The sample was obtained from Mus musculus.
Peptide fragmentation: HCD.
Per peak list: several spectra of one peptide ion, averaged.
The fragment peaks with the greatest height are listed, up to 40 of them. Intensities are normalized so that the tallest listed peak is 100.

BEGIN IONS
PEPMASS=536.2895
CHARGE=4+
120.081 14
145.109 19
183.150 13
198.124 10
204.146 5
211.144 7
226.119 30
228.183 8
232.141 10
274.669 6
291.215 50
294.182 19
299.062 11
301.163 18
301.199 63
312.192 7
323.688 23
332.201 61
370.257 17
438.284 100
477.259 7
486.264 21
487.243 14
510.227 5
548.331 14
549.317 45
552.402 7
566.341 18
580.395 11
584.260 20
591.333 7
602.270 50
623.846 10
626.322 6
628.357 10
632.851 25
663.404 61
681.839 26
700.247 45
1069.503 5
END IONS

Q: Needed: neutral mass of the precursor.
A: 2141.129 Da, which is the difference m/z − 1.00728 multiplied by 4.

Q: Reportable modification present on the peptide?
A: Yes. Modification(s): an iTRAQ 4-plex tag on the N-terminus, phosphorylation on S2, an iTRAQ 4-plex tag on K6 and an iTRAQ 4-plex tag on K14.

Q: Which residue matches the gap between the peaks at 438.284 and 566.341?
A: The gap amounts to 128.057; the matching residue is glutamine (Q) at residue mass 128.059.

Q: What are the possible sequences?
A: [iTRAQ4plex]-SS[Phospho]WDPK[iTRAQ4plex]PITVPQFK[iTRAQ4plex]
Match probability: 90%
Runners-up: [iTRAQ4plex]-S[Phospho]SWDPK[iTRAQ4plex]PITVPQFK[iTRAQ4plex] (10%)
The doubt is over which residue is modified.

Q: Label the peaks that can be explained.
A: y1 at 291.215; y2 at 438.284; y3 at 566.341; y4^2 at 332.201; b1 at 232.141; b4 at 700.247; b6 at 1069.503; y3-H2O at 548.331; y3-NH3 at 549.317; y4-NH3^2 at 323.688; b2-H3PO4 at 301.163; b3-H3PO4 at 487.243; b4-H3PO4 at 602.270; b6-H3PO4^2 at 486.264; b8-H3PO4^2 at 591.333; b9-H2O^2 at 681.839; a1 at 204.146; internal-PI-CO at 183.150; internal-PQ-CO at 198.124; internal-PI at 211.144; internal-PQ at 226.119; internal-PIT-H2O at 294.182; internal-PIT at 312.192; internal-PK[iTRAQ4plex] at 370.257; internal-PK[iTRAQ4plex]PI at 580.395; imm F at 120.081; tag ion at 145.109

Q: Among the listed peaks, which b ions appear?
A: b1, b4 and b6.

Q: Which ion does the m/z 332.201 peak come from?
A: m/z 332.201 is identified as y4^2, representing the last 4 residues (PQFK), charge 2+.

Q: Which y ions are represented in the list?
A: y1, y2, y3 and y4.

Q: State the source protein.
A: Protein DOP1B (Dop1b, Q3UHQ6), residues 678 to 691.